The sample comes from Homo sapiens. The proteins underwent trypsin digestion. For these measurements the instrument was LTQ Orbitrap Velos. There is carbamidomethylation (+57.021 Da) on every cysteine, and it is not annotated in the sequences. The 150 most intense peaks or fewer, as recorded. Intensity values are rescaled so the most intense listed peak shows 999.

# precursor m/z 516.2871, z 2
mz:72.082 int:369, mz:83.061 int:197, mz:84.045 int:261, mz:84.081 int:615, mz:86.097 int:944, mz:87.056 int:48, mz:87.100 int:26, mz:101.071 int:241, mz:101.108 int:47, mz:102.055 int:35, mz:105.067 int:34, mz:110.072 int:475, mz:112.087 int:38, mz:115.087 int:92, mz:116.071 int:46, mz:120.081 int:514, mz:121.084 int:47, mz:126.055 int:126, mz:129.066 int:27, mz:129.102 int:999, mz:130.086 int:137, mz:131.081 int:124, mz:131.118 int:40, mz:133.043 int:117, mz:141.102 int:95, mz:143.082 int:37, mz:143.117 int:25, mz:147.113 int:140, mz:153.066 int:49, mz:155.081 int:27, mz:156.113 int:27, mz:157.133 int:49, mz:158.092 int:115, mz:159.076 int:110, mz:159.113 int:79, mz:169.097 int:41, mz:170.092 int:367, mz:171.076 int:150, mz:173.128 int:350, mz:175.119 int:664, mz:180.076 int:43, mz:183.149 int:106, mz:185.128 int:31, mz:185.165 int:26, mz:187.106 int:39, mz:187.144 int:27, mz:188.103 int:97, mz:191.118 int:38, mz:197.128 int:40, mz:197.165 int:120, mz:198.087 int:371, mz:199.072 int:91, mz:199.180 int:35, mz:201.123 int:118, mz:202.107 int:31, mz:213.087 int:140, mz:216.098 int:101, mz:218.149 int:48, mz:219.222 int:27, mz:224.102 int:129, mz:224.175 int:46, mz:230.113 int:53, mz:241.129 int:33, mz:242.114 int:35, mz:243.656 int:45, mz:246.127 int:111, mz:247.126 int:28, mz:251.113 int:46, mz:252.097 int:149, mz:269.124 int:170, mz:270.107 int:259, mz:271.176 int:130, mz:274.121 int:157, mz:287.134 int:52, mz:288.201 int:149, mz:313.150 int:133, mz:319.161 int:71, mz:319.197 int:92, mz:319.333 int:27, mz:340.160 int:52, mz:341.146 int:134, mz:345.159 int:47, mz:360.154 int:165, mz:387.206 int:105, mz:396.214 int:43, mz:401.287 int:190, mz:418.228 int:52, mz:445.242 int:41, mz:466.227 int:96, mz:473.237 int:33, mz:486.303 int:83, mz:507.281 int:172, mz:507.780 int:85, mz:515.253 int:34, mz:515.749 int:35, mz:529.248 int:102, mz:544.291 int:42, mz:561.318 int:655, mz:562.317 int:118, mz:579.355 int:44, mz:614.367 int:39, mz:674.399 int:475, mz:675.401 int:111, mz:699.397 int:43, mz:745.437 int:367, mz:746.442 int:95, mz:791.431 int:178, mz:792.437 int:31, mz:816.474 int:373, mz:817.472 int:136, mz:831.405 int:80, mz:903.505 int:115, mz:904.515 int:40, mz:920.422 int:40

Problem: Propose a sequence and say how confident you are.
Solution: {"QSAALCLLR": "confident"}

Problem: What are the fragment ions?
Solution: 86.10 imm(L/I), 175.12 y1, 561.32 y4, 674.40 y5, 816.47 y7, 198.09 b2-H2O, 745.44 y6, 84.05 imm(Q-NH3), 270.11 b3-NH3, 101.07 a1, 401.29 y3, 507.28 p-H2O^2, 269.12 b3-H2O, 288.20 y2, 817.47 y7 M+1, 341.15 b4-NH3, 271.18 y2-NH3, 562.32 y4 M+1, 133.04 imm(C(cam)), 158.09 y1-NH3, 903.51 y8, 675.40 y5 M+1, 387.21 internal LCL, 216.10 b2, 188.10 a2, 746.44 y6 M+1, 199.07 b2-NH3, 507.78 p-H2O^2 M+1, 230.11 internal SAA, 340.16 b4-H2O, 287.13 b3, 345.16 internal ALC, 544.29 y4-NH3, 904.52 y8 M+1, 112.09 imm(R-NH3), 87.10 imm(L/I) M+1

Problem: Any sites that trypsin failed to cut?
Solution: Count: 0.

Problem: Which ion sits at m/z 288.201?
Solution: Ion y2 is the peak at m/z 288.201: the last 2 residues (LR), charge 1+.